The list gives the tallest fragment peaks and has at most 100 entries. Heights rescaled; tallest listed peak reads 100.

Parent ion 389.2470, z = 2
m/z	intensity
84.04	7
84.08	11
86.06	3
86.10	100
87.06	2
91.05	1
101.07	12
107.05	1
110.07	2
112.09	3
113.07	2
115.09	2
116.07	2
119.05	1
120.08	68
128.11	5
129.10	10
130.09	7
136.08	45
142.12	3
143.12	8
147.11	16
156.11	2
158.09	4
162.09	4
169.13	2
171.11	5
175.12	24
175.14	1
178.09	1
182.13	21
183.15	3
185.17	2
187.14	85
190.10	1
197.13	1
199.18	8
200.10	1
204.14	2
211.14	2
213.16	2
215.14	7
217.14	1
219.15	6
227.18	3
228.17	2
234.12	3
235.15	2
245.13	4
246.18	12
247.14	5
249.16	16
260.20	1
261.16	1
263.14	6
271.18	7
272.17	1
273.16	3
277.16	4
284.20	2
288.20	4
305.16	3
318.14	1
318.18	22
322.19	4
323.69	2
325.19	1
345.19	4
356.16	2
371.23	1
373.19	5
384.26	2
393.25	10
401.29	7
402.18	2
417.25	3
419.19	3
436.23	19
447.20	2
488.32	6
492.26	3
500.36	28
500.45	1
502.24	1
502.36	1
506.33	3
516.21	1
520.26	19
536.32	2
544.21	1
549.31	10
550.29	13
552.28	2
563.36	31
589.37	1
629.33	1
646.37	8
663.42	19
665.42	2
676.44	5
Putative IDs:
* TLGIFVK (prob. 0.99)
Chemical formula: C38H64N8O9 | Intensity explained: 52% | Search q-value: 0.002 | Measured neutral mass: 776.479 Da
Interpreted peaks:
| m/z | ion |
|---|---|
| 84.08 | imm K-NH3 |
| 86.10 | imm L/I |
| 120.08 | imm F |
| 129.10 | y1-H2O |
| 130.09 | y1-NH3 |
| 143.12 | int(LG-CO) |
| 147.11 | y1 |
| 171.11 | int(LG) |
| 187.14 | a2 |
| 197.13 | b2-H2O |
| 215.14 | b2 |
| 219.15 | int(FV-CO) |
| 228.17 | y2-H2O |
| 246.18 | y2 |
| 247.14 | int(FV) |
| 261.16 | int(IF) |
| 284.20 | int(LGI) |
| 318.18 | int(GIF) |
| 393.25 | y3 |
| 417.25 | int(GIFV) |
| 488.32 | y4-H2O |
| 506.33 | y4 |
| 563.36 | y5 |
| 676.44 | y6 |

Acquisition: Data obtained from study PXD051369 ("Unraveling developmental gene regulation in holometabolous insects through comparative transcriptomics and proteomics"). Source species: Bombyx mori. Sample details: material: whole animal; time: egg, freshly laid (white); stage: egg. Proteins were proteolysed with trypsin. Mass spectrometer: Orbitrap Exploris 480. Fragmentation method: HCD.